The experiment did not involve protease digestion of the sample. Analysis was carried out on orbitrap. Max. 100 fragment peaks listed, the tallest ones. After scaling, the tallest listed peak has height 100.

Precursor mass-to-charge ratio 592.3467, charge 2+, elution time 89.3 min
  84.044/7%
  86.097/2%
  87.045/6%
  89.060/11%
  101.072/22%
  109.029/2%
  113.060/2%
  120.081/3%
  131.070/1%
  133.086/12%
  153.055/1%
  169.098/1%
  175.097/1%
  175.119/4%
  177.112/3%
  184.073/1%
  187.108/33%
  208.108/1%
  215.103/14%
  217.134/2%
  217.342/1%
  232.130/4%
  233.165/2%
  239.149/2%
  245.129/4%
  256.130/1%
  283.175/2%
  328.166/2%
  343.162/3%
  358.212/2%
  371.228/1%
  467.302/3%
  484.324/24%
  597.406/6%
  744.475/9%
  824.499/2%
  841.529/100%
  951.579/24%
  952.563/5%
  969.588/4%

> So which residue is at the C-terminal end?
Arginine (R)

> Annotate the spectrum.
ion	m/z
Imm-Q-NH3	84.04
Imm-L/I	86.10
Imm-Q	101.07
Imm-F	120.08
y1	175.12
a2	187.11
b2	215.10
internal PF-CO	217.13
internal PF	245.13
b3	343.16
internal PFL	358.21
y4-NH3	467.30
y4	484.32
y5	597.41
y6	744.48
y7-NH3	824.50
y7	841.53
y8-NH3	952.56
y8	969.59

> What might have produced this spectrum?
DVQPFLPVLR
P(correct): 99%

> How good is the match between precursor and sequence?
The theoretical value, m/z 592.3453, yields a relative error of +2.3 ppm.

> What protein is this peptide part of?
Phosphatidylinositol 4,5-bisphosphate 3-kinase catalytic subunit delta isoform (PIK3CD, O00329), residues 91 to 100.